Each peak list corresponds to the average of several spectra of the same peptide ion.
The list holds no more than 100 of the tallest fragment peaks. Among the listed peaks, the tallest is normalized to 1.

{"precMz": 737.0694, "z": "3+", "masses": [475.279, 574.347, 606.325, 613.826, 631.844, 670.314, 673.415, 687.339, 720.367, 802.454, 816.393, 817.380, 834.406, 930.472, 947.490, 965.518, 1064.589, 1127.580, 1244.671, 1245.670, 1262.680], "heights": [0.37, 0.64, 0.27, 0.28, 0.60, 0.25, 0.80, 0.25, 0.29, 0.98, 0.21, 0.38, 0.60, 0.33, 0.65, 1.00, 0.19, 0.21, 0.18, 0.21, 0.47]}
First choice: LFTMINNLPTVYEVVTGVAK [near certain, 99%]
Modified residues: none
Calculated monoisotopic mass: 2208.1864 Da
Backbone bonds with an ion: 10 of 19
Stretches of unproven order: L1-I5, P9-T10, T16-K20
What each peak is: 475.279 -> y5; 574.347 -> y6; 673.415 -> y7; 802.454 -> y8; 965.518 -> y9; 1064.589 -> y10; 1262.680 -> y12; 631.844 -> y12 2+; 606.325 -> b5; 720.367 -> b6; 834.406 -> b7; 947.490 -> b8; 816.393 -> b7-H2O; 817.380 -> b7-NH3; 1127.580 -> b10-H2O

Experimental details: The sample was prepared from Zea mays. Acquired with CID fragmentation.